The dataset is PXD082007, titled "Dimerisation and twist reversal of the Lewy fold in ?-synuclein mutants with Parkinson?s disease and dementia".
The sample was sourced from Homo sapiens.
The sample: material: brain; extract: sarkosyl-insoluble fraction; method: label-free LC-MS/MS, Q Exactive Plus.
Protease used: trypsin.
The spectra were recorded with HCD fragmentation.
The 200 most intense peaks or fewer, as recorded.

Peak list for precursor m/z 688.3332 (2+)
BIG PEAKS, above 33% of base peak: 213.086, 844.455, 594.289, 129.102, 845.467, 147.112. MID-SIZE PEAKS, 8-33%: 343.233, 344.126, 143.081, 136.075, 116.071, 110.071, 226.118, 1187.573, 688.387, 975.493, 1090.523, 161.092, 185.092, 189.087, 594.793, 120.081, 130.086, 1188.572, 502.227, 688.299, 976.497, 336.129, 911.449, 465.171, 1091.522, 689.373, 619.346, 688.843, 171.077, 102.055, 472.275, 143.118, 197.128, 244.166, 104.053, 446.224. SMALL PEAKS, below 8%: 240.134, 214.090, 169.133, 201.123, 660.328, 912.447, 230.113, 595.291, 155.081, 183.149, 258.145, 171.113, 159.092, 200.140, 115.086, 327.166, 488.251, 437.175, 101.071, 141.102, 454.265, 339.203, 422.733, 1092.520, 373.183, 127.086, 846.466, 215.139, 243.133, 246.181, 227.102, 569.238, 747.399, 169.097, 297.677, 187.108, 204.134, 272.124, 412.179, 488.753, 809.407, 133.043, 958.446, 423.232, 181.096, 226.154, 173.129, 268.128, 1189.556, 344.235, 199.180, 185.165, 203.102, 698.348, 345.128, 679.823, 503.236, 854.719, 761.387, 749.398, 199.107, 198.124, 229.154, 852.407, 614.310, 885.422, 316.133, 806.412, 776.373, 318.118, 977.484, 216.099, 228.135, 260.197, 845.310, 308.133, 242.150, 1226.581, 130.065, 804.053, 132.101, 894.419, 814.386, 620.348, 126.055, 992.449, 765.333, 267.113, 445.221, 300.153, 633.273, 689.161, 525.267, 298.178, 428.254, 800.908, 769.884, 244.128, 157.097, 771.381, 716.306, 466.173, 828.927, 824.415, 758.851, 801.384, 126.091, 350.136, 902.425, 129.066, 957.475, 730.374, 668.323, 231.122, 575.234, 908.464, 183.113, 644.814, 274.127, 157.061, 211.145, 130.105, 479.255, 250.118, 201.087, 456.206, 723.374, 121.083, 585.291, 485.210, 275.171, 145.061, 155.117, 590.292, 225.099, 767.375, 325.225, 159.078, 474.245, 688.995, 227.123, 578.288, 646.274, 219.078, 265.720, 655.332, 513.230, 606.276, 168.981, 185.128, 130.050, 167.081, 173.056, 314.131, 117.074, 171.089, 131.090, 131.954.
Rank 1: STPDMPQFEPVK [firm]
Calculated mass: 1374.6490 Da; Precursor mass error: +2.1 ppm; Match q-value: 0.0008; Source protein: Band 4.1-like protein 1 (EPB41L1, Q9H4G0); Position in protein: 685-696; Taxon: Homo sapiens; Termini: one end was not made by the enzyme; Order not fixed by the main ion series: none
Marked peaks: immonium Q at 101.071 | immonium E at 102.055 | immonium M at 104.053 | immonium F at 120.081 | immonium F isotope at 121.083 | y1-H2O at 129.102 | y1-NH3 at 130.086 | y1-NH3 isotope at 131.090 | y1 at 147.112 | a2 at 161.092 | b2-H2O at 171.077 | b2 at 189.087 | y2-NH3 at 229.154 | y2 at 246.181 | a3 at 258.145 | b3-H2O at 268.128 | internal TPD at 314.131 | y3-H2O at 325.225 | y3 at 343.233 | internal PDM at 344.126 | y3 isotope at 344.235 | internal PDM isotope at 345.128 | internal PQF at 373.183 | y7²⁺ at 422.733 | y7²⁺ isotope at 423.232 | y4-H2O at 454.265 | y4 at 472.275 | y8²⁺ at 488.251 | y8²⁺ isotope at 488.753 | internal PQFE at 502.227 | internal PDMPQ at 569.238 | y10-H2O²⁺ at 585.291 | y10²⁺ at 594.289 | y10²⁺ isotope at 594.793 | y10²⁺ 2nd isotope at 595.291 | y5 at 619.346 | y5 isotope at 620.348 | y11²⁺ at 644.814 | parent-NH3²⁺ at 679.823 | internal PQFEPV at 698.348 | internal PDMPQF at 716.306 | y6-NH3 at 730.374 | y6 at 747.399 | y7 at 844.455 | y8-H2O at 957.475 | y8 at 975.493 | y8 isotope at 976.497 | y9 at 1090.523 | y9 isotope at 1091.522 | y9 2nd isotope at 1092.520 | y10 at 1187.573 | y10 isotope at 1188.572